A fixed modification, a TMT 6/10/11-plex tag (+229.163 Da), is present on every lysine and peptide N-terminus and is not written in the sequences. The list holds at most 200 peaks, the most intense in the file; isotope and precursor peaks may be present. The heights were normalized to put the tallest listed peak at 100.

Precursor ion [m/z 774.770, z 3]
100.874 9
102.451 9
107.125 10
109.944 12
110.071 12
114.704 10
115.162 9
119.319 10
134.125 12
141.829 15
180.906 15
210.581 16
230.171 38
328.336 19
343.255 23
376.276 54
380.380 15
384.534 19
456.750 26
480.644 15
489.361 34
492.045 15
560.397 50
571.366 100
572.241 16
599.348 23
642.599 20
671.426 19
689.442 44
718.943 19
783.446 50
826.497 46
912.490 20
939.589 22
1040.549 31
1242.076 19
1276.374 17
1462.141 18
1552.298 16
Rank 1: ILDPDEQLETLHEALK (near certain, 99%)
Bonds covered: 11 of 15 | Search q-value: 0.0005 | Precursor neutral mass: 2321.288 Da | Stretches of unproven order: L2-D3, P4-D5, L8-T10
Peak assignments: y1 (376.276), y2 (489.361), y3 (560.397), y4 (689.442), y5 (826.497), y6 (939.589), b1 (343.255), b3 (571.366), b5 (783.446), b6 (912.490), b7 (1040.549), y4-H2O (671.426), imm. H (110.071), tag ion (230.171)

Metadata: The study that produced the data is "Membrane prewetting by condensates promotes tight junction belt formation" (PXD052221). Sample from Canis lupus familiaris. The sample: strain: MDCK-II. Digest: trypsin. Data acquired on Orbitrap Fusion Lumos.